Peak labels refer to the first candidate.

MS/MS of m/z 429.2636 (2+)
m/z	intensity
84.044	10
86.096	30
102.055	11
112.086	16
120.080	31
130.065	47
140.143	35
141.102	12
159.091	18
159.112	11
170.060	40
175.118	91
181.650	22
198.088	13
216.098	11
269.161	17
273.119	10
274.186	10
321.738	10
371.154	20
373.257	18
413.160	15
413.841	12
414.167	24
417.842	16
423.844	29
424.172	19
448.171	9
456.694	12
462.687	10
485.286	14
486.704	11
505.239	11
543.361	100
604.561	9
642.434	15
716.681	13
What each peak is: 175.118 y1, 274.186 y2, 373.257 y3, 543.361 y5, 642.434 y6, 216.098 b3, 198.088 b3-H2O, 86.096 imm L/I, 112.086 imm R-NH3
Possible sequences:
* AGSVGIVVR [99%]
PTMs: none; Calculated monoisotopic mass: 856.5131 Da; Neutral mass: 856.513 Da; Order not fixed by the main ion series: A1-S3, G5-I6

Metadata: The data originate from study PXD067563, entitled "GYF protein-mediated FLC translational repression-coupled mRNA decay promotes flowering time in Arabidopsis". The sample was obtained from Arabidopsis thaliana. The sample: material: seedlings; time: 1 week old; genotype: wild type; treatment: GFP-Trap pull-down; extract: GFP-Trap immunoprecipitate, on-bead digest. Digestion: trypsin. MS2 spectra: HCD, acquired on Orbitrap Eclipse.